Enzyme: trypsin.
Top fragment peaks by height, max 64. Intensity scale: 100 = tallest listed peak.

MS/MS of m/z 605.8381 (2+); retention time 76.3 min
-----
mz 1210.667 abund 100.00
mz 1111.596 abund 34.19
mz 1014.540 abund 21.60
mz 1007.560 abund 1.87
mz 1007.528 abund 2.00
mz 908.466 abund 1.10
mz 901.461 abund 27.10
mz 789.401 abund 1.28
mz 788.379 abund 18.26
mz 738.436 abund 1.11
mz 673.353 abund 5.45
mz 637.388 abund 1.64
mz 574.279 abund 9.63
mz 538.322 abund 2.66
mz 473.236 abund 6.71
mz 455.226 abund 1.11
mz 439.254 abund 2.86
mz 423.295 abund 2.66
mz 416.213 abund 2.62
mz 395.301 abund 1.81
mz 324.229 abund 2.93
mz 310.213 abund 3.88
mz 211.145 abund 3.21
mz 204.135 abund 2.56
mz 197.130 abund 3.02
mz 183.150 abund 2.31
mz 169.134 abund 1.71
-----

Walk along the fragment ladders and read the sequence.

The precursor's neutral mass is 1209.662 Da, given m/z 605.8381 and charge 2+.

y ladder as read from the C-terminus, with water plus a proton (19.018) as the base:
y2 204.135: +185.117 = a gap that may be G + K (this step gives no order)
y4 416.213: +212.078 = a gap that may be D + P (this step gives no order)
y5 473.236: +57.023 = G
y6 574.279: +101.043 = T
y7 673.353: +99.074 = V
y8 788.379: +115.026 = D
y9 901.461: +113.082 = L/I
y10 1014.540: +113.079 = L/I
y11 1111.596: +97.056 = P
From the final y ion to the whole peptide (MH+): 99.07 = V

The b ions, taken from the N-terminus, build up from a proton (1.007):
b2 197.130: +196.123 = a gap that may be P + V (this step gives no order)
b3 310.213: +113.083 = L/I
b4 423.295: +113.082 = L/I
b5 538.322: +115.027 = D
b6 637.388: +99.066 = V
b7 738.436: +101.048 = T
b ion 1007.528: +269.092 = unidentified residues
Subtract the last b ion from the whole peptide (MH+, less water): 185.13 = a gap that may be G + K (this step gives no order)

Result: VPLLDVTG[gap 212.078][gap 185.117], incomplete where a mass is shown. Read L as L or I.

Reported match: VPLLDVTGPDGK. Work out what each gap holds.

212.078 Da is PD, whose residues add up to 212.080.
185.117 Da is GK, whose residues add up to 185.116.
The whole peptide comes to 1209.661 Da, against 1209.662 measured.

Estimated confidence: secure
Assignments: y2 at 204.135 | y4 at 416.213 | y5 at 473.236 | y6 at 574.279 | y7 at 673.353 | y8 at 788.379 | y9 at 901.461 | y10 at 1014.540 | y11 at 1111.596 | b2 at 197.130 | b3 at 310.213 | b4 at 423.295 | b5 at 538.322 | b6 at 637.388 | b7 at 738.436 | b10 at 1007.528 | y5-H2O at 455.226 | a2 at 169.134 | a4 at 395.301 | parent at 1210.667 | internal-PL-CO at 183.150 | internal-PL at 211.145 | internal-PLL at 324.229 | internal-PLLD at 439.254